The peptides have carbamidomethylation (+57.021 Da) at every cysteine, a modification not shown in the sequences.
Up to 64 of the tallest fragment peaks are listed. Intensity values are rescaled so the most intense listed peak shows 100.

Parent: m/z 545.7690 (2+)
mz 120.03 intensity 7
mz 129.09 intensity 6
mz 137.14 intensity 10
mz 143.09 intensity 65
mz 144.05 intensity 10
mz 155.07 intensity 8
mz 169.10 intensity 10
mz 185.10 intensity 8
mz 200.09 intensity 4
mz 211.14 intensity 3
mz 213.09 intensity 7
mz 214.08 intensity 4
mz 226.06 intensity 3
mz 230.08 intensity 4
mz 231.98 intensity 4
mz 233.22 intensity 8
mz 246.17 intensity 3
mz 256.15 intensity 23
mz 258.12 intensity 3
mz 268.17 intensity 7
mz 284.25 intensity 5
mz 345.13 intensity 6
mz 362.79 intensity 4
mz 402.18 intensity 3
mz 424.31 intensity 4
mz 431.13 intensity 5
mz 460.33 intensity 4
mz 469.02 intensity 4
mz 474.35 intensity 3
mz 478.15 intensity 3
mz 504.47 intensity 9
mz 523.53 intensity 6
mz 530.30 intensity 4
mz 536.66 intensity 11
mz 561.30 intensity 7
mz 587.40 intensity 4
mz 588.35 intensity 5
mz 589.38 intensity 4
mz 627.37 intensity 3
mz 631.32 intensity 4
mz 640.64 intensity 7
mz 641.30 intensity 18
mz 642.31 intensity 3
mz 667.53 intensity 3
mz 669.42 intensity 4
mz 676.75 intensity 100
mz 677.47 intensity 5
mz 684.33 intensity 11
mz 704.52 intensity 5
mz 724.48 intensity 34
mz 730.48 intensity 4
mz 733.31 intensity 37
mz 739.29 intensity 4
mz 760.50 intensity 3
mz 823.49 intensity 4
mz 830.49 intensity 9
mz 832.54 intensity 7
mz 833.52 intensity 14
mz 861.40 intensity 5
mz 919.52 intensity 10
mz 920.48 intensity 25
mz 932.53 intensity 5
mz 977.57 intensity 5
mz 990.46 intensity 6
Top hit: QTMAEVFEK(+8) (prob. 85%); else another sequence or form (prob. 15%)
Formula: C41[13C]6H75N9[15N]2O16S
Cleavages seen: 5 of 8
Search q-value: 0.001
Protein match: Translocation protein SEC63 homolog (SEC63, Q9UGP8)
Species: Homo sapiens
What each peak is:
155.07 y1
284.25 y2
530.30 y4
730.48 y6
861.40 y7
230.08 b2
561.30 b5
137.14 y1-H2O
641.30 y5-H2O
213.09 b2-NH3
919.52 b8-NH3
536.66 precursor-H2O++
120.03 imm(F)

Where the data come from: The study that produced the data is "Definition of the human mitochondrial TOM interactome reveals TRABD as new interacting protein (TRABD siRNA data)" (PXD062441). Taxon: Homo sapiens. Conditions of this sample: strain: HEK293 Flp-In T-REx; material: whole cell lysate; medium: SILAC DMEM high glucose with 10% dialyzed FBS; time: 72 h after siRNA transfection; silac mix: TRABD siRNA versus non-targeting siRNA. Proteins were subjected to digestion with trypsin. Fragmentation: HCD; instrument: Orbitrap Ascend. Fragments were measured at unit resolution, so match them within 0.5 m/z.